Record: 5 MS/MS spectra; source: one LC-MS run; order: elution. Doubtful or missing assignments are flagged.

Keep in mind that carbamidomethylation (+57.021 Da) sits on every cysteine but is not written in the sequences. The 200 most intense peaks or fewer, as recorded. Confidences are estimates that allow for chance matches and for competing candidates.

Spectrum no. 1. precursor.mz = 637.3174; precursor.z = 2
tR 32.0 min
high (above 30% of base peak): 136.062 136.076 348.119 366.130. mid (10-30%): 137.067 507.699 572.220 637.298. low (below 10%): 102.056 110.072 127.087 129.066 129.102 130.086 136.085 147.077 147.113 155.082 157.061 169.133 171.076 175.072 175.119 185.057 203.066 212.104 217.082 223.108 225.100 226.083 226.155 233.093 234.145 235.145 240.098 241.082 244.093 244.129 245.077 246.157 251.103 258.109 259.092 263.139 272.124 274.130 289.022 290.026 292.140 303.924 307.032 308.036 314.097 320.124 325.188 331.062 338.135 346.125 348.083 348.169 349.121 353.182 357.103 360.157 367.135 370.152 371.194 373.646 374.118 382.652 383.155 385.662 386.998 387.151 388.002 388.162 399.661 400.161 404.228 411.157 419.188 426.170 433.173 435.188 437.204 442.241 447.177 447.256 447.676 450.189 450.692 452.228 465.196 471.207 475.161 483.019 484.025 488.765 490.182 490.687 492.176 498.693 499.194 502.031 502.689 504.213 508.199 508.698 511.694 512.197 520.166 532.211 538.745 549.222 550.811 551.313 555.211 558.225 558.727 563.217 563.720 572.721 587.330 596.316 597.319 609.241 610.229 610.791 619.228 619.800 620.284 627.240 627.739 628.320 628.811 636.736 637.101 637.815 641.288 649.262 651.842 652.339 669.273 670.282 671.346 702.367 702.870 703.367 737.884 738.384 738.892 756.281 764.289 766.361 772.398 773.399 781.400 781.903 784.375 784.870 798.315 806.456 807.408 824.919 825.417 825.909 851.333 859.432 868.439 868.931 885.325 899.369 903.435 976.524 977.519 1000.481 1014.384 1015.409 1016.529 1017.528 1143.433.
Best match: EQLMTSHNVSK
How sure: fairly confident, 90%
Modified residues: none
Chemical formula: C52H88N16O19S
Precursor mass error: +5.5 ppm
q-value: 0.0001
Annotated peaks: 102.056 a1 | 110.072 H immonium | 129.102 y1-H2O | 130.086 y1-NH3 | 147.113 y1 | 234.145 y2 | 240.098 b2-H2O | 241.082 b2-NH3 | 258.109 b2 | 353.182 b3-H2O | 371.194 b3 | 447.256 y4 | 452.228 y8++ | 471.207 b8++ | 628.811 parent-NH3++ | 671.346 y6 | 772.398 y7 | 773.399 y7 iso1 | 903.435 y8 | 1016.529 y9 | 1017.528 y9 iso1

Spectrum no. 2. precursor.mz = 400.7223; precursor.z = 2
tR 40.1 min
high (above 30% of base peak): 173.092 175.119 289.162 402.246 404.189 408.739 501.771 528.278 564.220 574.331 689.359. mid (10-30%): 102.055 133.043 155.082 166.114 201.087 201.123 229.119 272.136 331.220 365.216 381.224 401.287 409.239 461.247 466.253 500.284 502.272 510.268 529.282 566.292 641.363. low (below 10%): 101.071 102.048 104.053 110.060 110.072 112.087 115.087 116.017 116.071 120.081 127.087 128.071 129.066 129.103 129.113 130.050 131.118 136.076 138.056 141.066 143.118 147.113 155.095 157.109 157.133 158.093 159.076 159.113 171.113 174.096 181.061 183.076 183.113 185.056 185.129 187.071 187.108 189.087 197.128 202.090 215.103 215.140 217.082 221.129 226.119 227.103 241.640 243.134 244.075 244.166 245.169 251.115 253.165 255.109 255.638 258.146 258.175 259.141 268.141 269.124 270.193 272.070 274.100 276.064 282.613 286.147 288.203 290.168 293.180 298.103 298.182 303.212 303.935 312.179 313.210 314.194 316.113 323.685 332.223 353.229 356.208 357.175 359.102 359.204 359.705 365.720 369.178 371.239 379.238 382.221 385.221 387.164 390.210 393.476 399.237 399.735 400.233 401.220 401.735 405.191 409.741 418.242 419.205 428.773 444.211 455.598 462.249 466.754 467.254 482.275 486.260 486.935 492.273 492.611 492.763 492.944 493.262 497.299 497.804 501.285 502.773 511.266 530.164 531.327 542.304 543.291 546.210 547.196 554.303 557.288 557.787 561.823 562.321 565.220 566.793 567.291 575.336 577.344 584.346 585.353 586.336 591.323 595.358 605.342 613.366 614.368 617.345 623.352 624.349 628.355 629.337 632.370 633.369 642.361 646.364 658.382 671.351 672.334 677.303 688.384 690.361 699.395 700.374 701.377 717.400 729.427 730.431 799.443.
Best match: TAAPERR
How sure: leaning, 75%
Lower-ranked matches: other (doubtful, 25%)
Annotated peaks: 102.055 E immonium | 112.087 R-NH3 immonium | 129.113 R immonium | 155.082 b2-H2O | 157.109 y1-H2O | 158.093 y1-NH3 | 173.092 b2 | 174.096 b2 iso1 | 175.119 y1 | 226.119 b3-H2O | 313.210 y2-H2O | 314.194 y2-NH3 | 331.220 y2 | 332.223 y2 iso1 | 628.355 y5 | 699.395 y6

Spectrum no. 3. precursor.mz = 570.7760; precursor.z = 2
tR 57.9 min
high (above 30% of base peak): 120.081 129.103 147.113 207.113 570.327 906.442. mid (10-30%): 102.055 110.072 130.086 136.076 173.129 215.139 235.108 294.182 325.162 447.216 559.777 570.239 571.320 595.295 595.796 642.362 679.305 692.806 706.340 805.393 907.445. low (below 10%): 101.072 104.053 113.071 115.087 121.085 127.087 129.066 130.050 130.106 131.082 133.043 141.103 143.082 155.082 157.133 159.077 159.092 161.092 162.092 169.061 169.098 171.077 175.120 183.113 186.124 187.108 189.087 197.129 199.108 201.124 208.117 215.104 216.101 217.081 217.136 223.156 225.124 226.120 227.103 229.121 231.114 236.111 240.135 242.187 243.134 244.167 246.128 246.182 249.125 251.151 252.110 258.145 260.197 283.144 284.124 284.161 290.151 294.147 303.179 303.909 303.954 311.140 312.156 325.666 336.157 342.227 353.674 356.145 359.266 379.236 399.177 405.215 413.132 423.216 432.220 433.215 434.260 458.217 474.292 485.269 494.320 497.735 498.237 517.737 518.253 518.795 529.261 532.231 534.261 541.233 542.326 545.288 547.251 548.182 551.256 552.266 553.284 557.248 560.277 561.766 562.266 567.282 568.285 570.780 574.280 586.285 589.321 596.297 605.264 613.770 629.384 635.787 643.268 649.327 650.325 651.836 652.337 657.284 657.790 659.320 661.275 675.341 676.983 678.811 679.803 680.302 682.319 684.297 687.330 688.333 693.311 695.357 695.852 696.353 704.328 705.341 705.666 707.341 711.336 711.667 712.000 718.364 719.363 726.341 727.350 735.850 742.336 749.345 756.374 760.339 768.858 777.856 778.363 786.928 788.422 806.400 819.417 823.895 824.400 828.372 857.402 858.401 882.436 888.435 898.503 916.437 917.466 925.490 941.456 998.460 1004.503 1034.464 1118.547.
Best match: SFTSEDDLVK
How sure: confident, 99%
Modified residues: none
Chemical formula: C49H77N11O20
Precursor mass error: +2.5 ppm
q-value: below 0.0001
Annotated peaks: 102.055 E immonium | 120.081 F immonium | 121.085 F immonium iso1 | 129.103 y1-H2O | 130.086 y1-NH3 | 130.106 y1-H2O iso1 | 147.113 y1 | 207.113 a2 | 208.117 a2 iso1 | 235.108 b2 | 236.111 b2 iso1 | 246.182 y2 | 336.157 b3 | 359.266 y3 | 474.292 y4 | 518.253 y9-H2O++ | 561.766 parent-H2O++ | 562.266 parent-H2O++ iso1 | 570.780 parent++ | 589.321 y5 | 718.364 y6 | 719.363 y6 iso1 | 805.393 y7 | 806.400 y7 iso1 | 888.435 y8-H2O | 906.442 y8 | 907.445 y8 iso1

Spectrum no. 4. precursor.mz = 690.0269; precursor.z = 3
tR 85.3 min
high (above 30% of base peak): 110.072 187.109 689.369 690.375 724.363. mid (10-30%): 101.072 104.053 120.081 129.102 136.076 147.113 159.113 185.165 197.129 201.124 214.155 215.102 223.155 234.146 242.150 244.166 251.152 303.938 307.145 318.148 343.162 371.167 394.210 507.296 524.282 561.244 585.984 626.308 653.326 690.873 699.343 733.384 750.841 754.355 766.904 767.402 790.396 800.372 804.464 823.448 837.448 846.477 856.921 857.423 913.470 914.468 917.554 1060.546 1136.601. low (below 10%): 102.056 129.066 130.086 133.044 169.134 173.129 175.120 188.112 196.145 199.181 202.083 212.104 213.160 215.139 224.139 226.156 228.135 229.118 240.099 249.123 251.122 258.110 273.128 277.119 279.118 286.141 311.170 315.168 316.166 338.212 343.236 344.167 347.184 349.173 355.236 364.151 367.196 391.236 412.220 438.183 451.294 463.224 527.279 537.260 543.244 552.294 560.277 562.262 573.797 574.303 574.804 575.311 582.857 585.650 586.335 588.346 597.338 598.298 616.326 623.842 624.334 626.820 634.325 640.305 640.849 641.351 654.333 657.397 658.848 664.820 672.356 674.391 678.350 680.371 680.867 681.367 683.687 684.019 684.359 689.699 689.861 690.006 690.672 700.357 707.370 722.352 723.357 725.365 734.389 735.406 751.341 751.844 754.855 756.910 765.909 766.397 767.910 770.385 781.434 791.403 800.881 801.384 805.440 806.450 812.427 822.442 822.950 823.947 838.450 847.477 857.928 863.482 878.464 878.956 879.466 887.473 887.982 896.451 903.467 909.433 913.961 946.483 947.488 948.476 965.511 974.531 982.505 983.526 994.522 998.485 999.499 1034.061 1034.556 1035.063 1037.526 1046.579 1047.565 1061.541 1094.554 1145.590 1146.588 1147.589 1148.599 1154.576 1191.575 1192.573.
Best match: KYVQDVLQEQLAESVYR
How sure: fairly confident, 90%
Modified residues: none
Chemical formula: C92H146N24O30
Precursor mass error: -2.3 ppm
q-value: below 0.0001
Annotated peaks: 101.072 Q immonium | 102.056 E immonium | 136.076 Y immonium | 175.120 y1 | 367.196 b6++ | 391.236 b3 | 524.282 y4 | 552.294 b9++ | 616.326 b10++ | 634.325 b5 | 653.326 y5 | 654.333 y5 iso1 | 724.363 y6 | 725.365 y6 iso1 | 733.384 b6 | 734.389 b6 iso1 | 766.397 y13-H2O++ | 837.448 y7 | 838.450 y7 iso1 | 846.477 b7 | 847.477 b7 iso1 | 947.488 b16++ | 948.476 y8-NH3 | 965.511 y8 | 974.531 b8 | 1094.554 y9
Apparently also in the isolation window: QLILVGDHCQLGPVVMCK (3+, m/z 689.69): 147.113 y1 | 242.150 b2 | 307.145 y2 | 355.236 b3 | 438.183 y3 | 790.396 y7 | 1191.575 y10

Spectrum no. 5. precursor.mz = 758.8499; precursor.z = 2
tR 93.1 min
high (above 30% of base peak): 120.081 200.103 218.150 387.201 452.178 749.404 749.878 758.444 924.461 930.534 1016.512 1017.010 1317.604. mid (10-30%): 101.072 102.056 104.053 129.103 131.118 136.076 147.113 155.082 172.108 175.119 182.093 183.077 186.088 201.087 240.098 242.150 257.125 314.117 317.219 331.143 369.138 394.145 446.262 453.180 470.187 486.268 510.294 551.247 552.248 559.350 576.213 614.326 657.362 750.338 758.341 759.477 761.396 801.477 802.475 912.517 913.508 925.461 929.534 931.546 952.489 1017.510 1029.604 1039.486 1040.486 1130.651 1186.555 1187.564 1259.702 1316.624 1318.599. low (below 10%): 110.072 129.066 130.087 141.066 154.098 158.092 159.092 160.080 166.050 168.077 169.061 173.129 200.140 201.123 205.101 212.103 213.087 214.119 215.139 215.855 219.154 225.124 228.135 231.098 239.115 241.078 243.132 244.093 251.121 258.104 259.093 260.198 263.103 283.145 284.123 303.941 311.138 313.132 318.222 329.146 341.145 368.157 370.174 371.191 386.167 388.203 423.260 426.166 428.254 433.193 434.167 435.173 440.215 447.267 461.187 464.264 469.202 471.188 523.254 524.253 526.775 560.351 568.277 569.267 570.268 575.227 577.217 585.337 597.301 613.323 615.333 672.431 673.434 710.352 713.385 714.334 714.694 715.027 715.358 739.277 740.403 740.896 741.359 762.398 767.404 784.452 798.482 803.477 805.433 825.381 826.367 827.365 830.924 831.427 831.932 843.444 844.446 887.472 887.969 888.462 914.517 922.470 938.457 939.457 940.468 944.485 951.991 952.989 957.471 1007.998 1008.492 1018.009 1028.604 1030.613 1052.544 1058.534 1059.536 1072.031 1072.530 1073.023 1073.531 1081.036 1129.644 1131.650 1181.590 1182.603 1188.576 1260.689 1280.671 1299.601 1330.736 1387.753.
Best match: QAMFDYFQVPDR
How sure: confident, 99%
Modified residues: none
Chemical formula: C69H97N17O20S
Precursor mass error: +2.4 ppm
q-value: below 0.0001
Annotated peaks: 101.072 a1 | 104.053 M immonium | 120.081 F immonium | 136.076 Y immonium | 158.092 y1-NH3 | 172.108 a2 | 175.119 y1 | 182.093 b2-H2O | 183.077 b2-NH3 | 200.103 b2 | 313.132 b3-H2O | 314.117 b3-NH3 | 331.143 b3 | 370.174 y3-NH3 | 387.201 y3 | 388.203 y3 iso1 | 394.145 internal MFD | 426.166 internal FDY | 440.215 internal QVPD | 461.187 b4-NH3 | 486.268 y4 | 575.227 b5-H2O | 576.213 b5-NH3 | 577.217 b5-NH3 iso1 | 597.301 y5-NH3 | 614.326 y5 | 615.333 y5 iso1 | 739.277 b6-NH3 | 750.338 parent-NH3++ | 761.396 y6 | 762.398 y6 iso1 | 924.461 y7 | 925.461 y7 iso1 | 1039.486 y8 | 1040.486 y8 iso1 | 1186.555 y9 | 1187.564 y9 iso1 | 1188.576 y9 iso2 | 1317.604 y10 | 1318.599 y10 iso1
Apparently also in the isolation window: QGAETVQELLEVAK (2+, m/z 757.91): 147.113 y1 | 186.088 b2 | 218.150 y2 | 257.125 b3 | 317.219 y3 | 386.167 b4 | 446.262 y4 | 559.350 y5 | 672.431 y6 | 801.477 y7 | 929.534 y8 | 1028.604 y9 | 1129.644 y10

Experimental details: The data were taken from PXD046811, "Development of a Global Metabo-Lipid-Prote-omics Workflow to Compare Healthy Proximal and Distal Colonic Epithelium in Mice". The sample is from Mus musculus. Experimental condition: genotype: wild type; health: healthy. The digesting enzyme was trypsin. MS instrument: Q Exactive HF-X | fragmentation: HCD.